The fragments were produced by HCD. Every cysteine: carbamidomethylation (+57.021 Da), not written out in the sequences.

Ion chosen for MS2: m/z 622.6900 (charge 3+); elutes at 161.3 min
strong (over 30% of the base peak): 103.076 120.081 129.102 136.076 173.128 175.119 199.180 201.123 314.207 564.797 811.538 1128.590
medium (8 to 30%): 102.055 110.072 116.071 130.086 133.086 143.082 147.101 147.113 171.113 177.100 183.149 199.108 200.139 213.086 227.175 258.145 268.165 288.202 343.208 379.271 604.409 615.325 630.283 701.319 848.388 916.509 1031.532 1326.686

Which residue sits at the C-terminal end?
R = arginine.

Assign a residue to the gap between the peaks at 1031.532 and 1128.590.
That is a gap of 97.058, so it matches proline (P) (residue mass 97.053).

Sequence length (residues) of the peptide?
16 residues long.

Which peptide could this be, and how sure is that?
SILIIPTPDEEEKILR (prob. 99%)

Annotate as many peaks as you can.
102.06 (imm(E)); 173.13 (a(2)); 175.12 (y(1)); 201.12 (b(2)); 288.20 (y(2)); 314.21 (b(3)); 564.80 (y(9)++); 615.33 (y(10)++); 916.51 (y(7)); 1031.53 (y(8)); 1128.59 (y(9)); 1326.69 (y(11))